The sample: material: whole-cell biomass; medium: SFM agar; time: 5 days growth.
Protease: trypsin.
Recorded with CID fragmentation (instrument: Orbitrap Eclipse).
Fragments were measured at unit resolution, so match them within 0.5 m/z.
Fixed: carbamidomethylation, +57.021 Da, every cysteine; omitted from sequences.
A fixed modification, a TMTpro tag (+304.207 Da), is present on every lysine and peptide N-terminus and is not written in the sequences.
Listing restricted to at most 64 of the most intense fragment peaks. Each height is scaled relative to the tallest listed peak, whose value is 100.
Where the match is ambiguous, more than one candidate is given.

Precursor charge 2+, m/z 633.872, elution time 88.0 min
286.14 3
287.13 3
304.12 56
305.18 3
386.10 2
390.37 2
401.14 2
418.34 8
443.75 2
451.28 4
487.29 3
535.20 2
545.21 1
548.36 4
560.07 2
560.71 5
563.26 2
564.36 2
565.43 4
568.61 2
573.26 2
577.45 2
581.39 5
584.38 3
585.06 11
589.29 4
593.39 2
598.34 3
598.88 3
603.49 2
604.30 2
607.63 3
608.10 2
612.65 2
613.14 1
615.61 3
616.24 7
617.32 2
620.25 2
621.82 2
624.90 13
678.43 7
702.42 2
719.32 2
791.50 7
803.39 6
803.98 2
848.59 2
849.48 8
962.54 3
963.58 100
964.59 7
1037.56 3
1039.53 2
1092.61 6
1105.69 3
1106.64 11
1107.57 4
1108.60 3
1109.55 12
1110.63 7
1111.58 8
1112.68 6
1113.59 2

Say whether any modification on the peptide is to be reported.
Modifications to report: none.

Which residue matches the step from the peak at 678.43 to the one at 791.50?
Subtraction gives 113.07, which matches the residue mass of leucine or isoleucine (L/I) (113.08).

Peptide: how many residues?
The peptide is 8 residues long.

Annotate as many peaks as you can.
304.12  y2
589.29  y5
702.42  y6
849.48  y7
418.34  b1
565.43  b2
678.43  b3
791.50  b4
848.59  b5
963.58  b6
1092.61  b7
287.13  y2-17
624.90  parent-18(2+)
964.59  b6 iso1

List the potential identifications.
LFLLGDER
P(correct): 99%
Lower-ranked matches: -

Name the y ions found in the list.
y2, y5, y6 and y7.